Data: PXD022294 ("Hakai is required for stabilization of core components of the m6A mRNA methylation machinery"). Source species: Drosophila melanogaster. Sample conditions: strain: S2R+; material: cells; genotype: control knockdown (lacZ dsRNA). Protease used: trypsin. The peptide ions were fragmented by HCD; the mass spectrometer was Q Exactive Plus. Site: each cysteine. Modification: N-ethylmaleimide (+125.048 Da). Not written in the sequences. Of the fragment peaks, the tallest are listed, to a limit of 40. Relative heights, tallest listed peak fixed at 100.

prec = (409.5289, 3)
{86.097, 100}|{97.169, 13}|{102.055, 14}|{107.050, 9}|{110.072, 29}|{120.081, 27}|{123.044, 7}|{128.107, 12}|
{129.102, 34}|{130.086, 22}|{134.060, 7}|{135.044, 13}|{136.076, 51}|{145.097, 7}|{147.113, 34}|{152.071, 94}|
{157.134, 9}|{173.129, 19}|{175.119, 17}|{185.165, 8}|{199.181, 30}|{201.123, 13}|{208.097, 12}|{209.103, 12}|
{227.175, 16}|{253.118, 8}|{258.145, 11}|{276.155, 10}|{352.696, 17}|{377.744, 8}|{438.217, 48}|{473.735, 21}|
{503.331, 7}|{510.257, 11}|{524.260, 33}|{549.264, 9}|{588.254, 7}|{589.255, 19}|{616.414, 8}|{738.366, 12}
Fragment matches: no assignments
Proposed sequence: unknown